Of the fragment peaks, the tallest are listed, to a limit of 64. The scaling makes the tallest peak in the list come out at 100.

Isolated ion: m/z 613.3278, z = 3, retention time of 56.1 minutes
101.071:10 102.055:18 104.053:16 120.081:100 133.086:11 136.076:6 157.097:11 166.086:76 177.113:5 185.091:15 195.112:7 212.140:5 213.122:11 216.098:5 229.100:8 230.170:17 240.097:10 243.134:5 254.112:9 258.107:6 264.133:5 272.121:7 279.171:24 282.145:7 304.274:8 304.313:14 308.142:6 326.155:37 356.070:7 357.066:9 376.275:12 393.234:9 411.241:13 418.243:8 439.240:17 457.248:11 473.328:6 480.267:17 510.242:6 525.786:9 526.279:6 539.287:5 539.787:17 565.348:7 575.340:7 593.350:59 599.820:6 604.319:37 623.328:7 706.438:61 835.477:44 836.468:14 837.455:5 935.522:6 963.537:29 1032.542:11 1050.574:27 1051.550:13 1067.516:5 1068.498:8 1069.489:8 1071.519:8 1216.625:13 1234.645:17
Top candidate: [TMT6plex]-YSILEQSPSPPMLF
Probability: 0.99
Modified residues: a TMT 6/10/11-plex tag on the N-terminus
Elemental formula: C83[13C]4H133N16[15N]O24S
Backbone bonds with an ion: 10 of 13
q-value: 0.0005
Protein: Desmocollin 2 (Dsc2, D3ZJR7)
Organism: Rattus norvegicus
Precursor neutral mass: 1836.962 Da
Stretches of unproven order: P8-S9, P10-M12
Assigned peaks: 120.081 -> F immonium, 166.086 -> y1, 706.438 -> b4, 593.350 -> b3, 835.477 -> b5, 604.319 -> y5, 326.155 -> int. PPM, 963.537 -> b6, 1050.574 -> b7, 279.171 -> y2, 102.055 -> E immonium, 439.240 -> int. PPML, 230.170 -> whole tag, 1234.645 -> b9, 480.267 -> b2, 104.053 -> M immonium, 185.091 -> int. SP, 157.097 -> int. SP-28, 101.071 -> Q immonium, 240.097 -> int. EQ-18, 393.234 -> b1, 229.100 -> int. PM, 282.145 -> int. PSP, 575.340 -> b3-18, 195.112 -> int. PP, 136.076 -> Y immonium, 510.242 -> int. PSPPM, 258.107 -> int. EQ, 243.134 -> int. LE, 216.098 -> int. QS, 264.133 -> int. PSP-18

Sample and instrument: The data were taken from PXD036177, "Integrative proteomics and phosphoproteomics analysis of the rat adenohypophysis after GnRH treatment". organism=Rattus norvegicus. Sample details: material: adenohypophysis; multiplexed conditions: negative control and GnRH (gonadorelin) treated. Protease for the digest: trypsin. The spectra come from Q Exactive HF, and fragmentation was by HCD.